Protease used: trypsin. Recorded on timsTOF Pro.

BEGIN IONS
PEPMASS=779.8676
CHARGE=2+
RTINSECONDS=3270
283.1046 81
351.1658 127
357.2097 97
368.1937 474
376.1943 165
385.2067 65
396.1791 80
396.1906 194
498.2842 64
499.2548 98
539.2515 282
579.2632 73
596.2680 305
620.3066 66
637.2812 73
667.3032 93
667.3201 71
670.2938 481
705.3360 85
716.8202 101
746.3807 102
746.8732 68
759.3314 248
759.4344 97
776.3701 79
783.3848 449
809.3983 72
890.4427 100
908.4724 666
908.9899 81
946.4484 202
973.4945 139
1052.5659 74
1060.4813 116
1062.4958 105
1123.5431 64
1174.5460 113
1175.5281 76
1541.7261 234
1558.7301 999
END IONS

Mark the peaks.
376.1943 = y3; 385.2067 = b4; 499.2548 = b5; 539.2515 = y4; 579.2632 = y9-NH3^2; 596.2680 = b6-NH3; 670.2938 = y5; 759.3314 = b7-NH3; 776.3701 = b7; 783.3848 = y6; 946.4484 = y7; 1060.4813 = y8; 1174.5460 = y9; 1558.7301 = precursor

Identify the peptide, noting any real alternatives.
IDGVNNYIMYSNR (0.99)

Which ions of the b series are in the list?
b4, b5 and b7.

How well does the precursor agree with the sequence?
The calculated m/z comes out at 779.8696, for an error of -2.5 ppm.